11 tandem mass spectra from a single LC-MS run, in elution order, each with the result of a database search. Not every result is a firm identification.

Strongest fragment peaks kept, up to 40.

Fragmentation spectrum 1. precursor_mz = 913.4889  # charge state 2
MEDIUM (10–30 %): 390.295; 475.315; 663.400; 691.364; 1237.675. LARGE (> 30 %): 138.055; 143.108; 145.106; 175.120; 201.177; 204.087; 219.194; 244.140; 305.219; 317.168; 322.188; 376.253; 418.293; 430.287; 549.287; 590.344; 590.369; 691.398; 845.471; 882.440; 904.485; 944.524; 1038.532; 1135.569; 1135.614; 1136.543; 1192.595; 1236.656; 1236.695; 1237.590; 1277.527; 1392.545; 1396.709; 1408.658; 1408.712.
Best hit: [iTRAQ8plex]-LGDTPGVSYSDIAAR
ID confidence: 0.99
Not ruled out: n/a
Mods: an iTRAQ 8-plex tag on the N-terminus
Theoretical neutral mass: 1824.9524 Da
Residues the ladder does not order: S8-D11, I12-A14
Peak assignments:
ion	m/z
y_11	1135.569
b_1	418.293
b_3	590.344
y_14	1408.658
y_8	882.440
y_10	1038.532
b_7	944.524
parent-18(2+)	904.485
b_6	845.471
b_11	1396.709
y_1	175.120
b_4	691.398
b_2	475.315
a_4	663.400
a_1	390.295

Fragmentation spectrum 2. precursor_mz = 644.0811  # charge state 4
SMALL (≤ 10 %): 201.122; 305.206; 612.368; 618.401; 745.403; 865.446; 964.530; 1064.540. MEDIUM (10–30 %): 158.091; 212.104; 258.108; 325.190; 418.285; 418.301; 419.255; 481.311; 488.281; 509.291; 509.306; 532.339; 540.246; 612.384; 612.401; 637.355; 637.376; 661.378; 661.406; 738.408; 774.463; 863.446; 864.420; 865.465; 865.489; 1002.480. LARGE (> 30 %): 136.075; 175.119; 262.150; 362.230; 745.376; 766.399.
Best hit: [iTRAQ8plex]-NIELIC[Carbamidomethyl]QENEGENNPVLQR
ID confidence: 0.90
Not ruled out: n/a
Mods: an iTRAQ 8-plex tag on the N-terminus and carbamidomethylation on C6
Theoretical neutral mass: 2572.2858 Da
Residues the ladder does not order: I5-N14, P15-Q18
Peak assignments:
ion	m/z
y_1	175.119
b_1	419.255
b_3	661.378
b_2	532.339
y_1-17	158.091
b_4	774.463
y_5	612.384

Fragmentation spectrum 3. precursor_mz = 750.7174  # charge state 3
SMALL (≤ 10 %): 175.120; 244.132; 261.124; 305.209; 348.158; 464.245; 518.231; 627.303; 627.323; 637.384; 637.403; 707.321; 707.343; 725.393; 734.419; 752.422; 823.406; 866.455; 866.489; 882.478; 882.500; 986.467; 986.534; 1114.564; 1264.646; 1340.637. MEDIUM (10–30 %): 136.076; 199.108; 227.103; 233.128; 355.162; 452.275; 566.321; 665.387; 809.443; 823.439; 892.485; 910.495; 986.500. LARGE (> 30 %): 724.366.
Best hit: [iTRAQ8plex]-FNVSGTPEQYVPYSTTR
ID confidence: 0.99
Not ruled out: n/a
Mods: an iTRAQ 8-plex tag on the N-terminus
Theoretical neutral mass: 2249.1271 Da
Residues the ladder does not order: P7-E8, S14-T16
Peak assignments:
ion	m/z
y_6	724.366
b_2	566.321
b_6	910.495
int. PEQ	355.162
b_3	665.387
y_7	823.439
y_8	986.500
int. PE	227.103
immonium Y	136.076
b_1	452.275
b_6-18	892.485
b_5	809.443
int. TP	199.108
int. PY-28	233.128
y_4	464.245
y_11	1340.637
y_5	627.303
b_4	752.422
y_1	175.120
y_6-17	707.343
y_9	1114.564
int. PY	261.124
b_9	1264.646
a_3	637.403
b_4-18	734.419
a_6	882.500

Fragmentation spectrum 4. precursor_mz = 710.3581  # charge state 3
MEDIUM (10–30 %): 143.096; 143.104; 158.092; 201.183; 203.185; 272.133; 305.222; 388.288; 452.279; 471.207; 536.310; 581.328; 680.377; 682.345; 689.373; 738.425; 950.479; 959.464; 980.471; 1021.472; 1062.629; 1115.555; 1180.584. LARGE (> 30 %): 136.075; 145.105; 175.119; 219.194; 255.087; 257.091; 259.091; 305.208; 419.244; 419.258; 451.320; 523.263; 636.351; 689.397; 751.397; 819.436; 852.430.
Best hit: [iTRAQ8plex]-ATLQYLNGDYEVEPGR
ID confidence: 0.60
Not ruled out: [iTRAQ8plex]-M[Oxidation]ETSVNVALPRSMMSR (prob. 0.10)
More than one sequence is compatible with the scan.
Peak assignments, taking the likeliest candidate:
ion	m/z
y_1	175.119
immonium Y	136.075
y_1-17	158.092
y_9	1021.472

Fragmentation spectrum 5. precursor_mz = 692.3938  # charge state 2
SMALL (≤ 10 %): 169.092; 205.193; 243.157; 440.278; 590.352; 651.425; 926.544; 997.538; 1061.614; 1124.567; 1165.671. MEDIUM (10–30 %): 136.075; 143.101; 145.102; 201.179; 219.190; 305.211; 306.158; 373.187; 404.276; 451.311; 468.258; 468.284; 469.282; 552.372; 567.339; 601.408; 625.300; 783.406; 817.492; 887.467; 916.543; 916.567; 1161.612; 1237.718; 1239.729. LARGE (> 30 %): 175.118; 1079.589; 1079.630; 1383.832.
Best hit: [iTRAQ8plex]-YVSELTLVR
ID confidence: 0.90
Not ruled out: n/a
Mods: an iTRAQ 8-plex tag on the N-terminus
Theoretical neutral mass: 1382.8076 Da
Residues the ladder does not order: S3-E4, L5-T6, L7-V8
Peak assignments:
ion	m/z
y_1	175.118
immonium Y	136.075
b_4	783.406
y_7	817.492
y_8	916.543
b_1	468.284
y_5	601.408
intact tag	305.211
b_2	567.339
b_6	997.538
a_1	440.278

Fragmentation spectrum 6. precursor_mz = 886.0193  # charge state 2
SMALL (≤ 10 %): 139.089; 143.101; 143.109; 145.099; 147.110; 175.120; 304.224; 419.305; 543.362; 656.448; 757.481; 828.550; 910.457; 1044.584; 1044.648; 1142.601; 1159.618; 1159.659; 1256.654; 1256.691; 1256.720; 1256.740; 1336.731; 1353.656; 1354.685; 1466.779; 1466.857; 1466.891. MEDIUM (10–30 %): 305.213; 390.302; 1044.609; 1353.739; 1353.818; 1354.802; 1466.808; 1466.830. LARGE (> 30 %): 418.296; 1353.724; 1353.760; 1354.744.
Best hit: [iTRAQ8plex]-IPPDSEATLVLVGR
ID confidence: 0.99
Not ruled out: n/a
Mods: an iTRAQ 8-plex tag on the N-terminus
Theoretical neutral mass: 1770.0194 Da
Residues the ladder does not order: S5-A7, V10-G13
Peak assignments:
ion	m/z
b_1	418.296
y_13	1353.739
intact tag	305.213
a_1	390.302
y_10	1044.609
y_12	1256.691
y_11	1159.618
y_1	175.120
y_13-17	1336.731
y_11-17	1142.601
y_7	757.481
y_6	656.448
y_5	543.362

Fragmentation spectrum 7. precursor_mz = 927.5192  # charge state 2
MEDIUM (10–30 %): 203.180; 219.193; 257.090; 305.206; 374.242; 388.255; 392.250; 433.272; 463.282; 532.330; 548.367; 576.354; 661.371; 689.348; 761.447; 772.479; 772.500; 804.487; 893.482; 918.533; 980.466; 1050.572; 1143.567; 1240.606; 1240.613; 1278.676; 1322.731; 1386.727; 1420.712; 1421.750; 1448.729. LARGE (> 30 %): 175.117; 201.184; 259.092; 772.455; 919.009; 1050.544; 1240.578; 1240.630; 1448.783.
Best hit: [iTRAQ8plex]-TGLIDYDQLALTAR
ID confidence: 0.90
Not ruled out: n/a
Mods: an iTRAQ 8-plex tag on the N-terminus
Theoretical neutral mass: 1853.0201 Da
Residues the ladder does not order: I4-D5, Y6-D7, Q8-A13
Peak assignments:
ion	m/z
y_9	1050.544
y_1	175.117
y_13	1448.783
parent-17(2+)	919.009
a_3	548.367
b_2	463.282
parent-18(2+)	918.533
y_7	772.479
y_11	1278.676
b_5	804.487

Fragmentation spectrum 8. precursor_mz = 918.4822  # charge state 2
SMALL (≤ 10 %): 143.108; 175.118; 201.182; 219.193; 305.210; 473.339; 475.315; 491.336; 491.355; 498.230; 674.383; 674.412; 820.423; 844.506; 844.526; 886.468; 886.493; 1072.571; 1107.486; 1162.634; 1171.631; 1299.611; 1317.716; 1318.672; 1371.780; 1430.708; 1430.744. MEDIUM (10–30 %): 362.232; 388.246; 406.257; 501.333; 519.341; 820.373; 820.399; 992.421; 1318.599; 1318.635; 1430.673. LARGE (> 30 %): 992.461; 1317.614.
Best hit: [iTRAQ8plex]-TIPIDGDFFSYTR
ID confidence: 0.99
Not ruled out: n/a
Mods: an iTRAQ 8-plex tag on the N-terminus
Theoretical neutral mass: 1834.9408 Da
Residues the ladder does not order: P3-I4, G6-D7, F8-T12
Peak assignments:
ion	m/z
y_11	1317.614
y_8	992.461
b_1	406.257
b_2	519.341
y_6	820.399
b_2-18	501.333
y_12	1430.708
a_2	491.355
y_9	1107.486
y_1	175.118
b_5	844.506
intact tag	305.210
y_11-18	1299.611

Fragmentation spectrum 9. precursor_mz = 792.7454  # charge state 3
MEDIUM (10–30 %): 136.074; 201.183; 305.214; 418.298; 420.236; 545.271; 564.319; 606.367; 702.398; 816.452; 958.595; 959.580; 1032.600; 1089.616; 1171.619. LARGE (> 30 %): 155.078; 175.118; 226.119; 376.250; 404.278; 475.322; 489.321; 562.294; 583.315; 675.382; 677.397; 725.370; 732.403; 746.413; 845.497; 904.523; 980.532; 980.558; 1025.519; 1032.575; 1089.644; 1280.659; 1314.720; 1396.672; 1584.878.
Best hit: [iTRAQ8plex]-ALQDTFPGAFGELYTQSAR
ID confidence: 0.90
Not ruled out: n/a
Mods: an iTRAQ 8-plex tag on the N-terminus
Theoretical neutral mass: 2375.2064 Da
Residues the ladder does not order: L2-F6, P7-Y14, T15-A18
Peak assignments:
ion	m/z
int. PGA	226.119
b_1	376.250
y_1	175.118
y_5	562.294
b_6	980.532
y_13	1396.672
intact tag	305.214
y_5-17	545.271
immonium Y	136.074

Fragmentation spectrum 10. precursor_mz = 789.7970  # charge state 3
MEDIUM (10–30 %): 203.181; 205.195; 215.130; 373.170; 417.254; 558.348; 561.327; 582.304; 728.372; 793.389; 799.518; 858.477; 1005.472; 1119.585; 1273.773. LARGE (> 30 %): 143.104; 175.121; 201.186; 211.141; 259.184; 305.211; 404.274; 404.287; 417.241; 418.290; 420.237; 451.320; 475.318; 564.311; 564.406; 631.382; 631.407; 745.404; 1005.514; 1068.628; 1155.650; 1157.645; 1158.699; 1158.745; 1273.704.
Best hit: [iTRAQ8plex]-VINPAVGSGLSPLLPLAMSAR
ID confidence: 0.90
Not ruled out: n/a
Mods: an iTRAQ 8-plex tag on the N-terminus
Theoretical neutral mass: 2366.3662 Da
Residues the ladder does not order: I2-N3, P4-L10, P12-L13, P15-A20
Peak assignments:
ion	m/z
b_3	631.407
y_10	1068.628
intact tag	305.211
y_1	175.121
b_1	404.287
y_7	745.404
y_11	1155.650
y_8	858.477
y_7-17	728.372

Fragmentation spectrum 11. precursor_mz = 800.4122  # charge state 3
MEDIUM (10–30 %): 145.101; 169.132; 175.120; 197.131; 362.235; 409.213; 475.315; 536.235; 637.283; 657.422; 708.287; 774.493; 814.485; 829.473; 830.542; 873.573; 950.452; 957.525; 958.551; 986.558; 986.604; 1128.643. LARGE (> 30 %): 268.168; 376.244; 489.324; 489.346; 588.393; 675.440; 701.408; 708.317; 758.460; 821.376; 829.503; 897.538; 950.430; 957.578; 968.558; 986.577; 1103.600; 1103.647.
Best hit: [iTRAQ8plex]-GILSVVDDFAQEIATC[Carbamidomethyl]NSR
ID confidence: 0.99
Not ruled out: n/a
Mods: an iTRAQ 8-plex tag on the N-terminus and carbamidomethylation on C16
Theoretical neutral mass: 2398.2105 Da
Residues the ladder does not order: D7-Q11, E12-I13, C16-S18
Peak assignments:
ion	m/z
y_6	708.317
b_4	675.440
b_3	588.393
y_8	950.430
y_4	536.235
b_4-18	657.422
y_5	637.283
b_5	774.493
b_2	475.315
y_1	175.120
b_1	362.235
b_6	873.573

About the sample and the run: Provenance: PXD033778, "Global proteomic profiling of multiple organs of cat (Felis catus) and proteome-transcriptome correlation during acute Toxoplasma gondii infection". Derived from Felis catus. Cats were orally infected with Toxoplasma gondii PRU cysts or given PBS, and six organs were harvested on day 7 post-infection. iTRAQ 8-plex proteomics compared infected and control cats in each organ. Experimental condition: time: 7 days post-infection. Proteolysis was carried out with trypsin. Source instrument: TripleTOF 5600.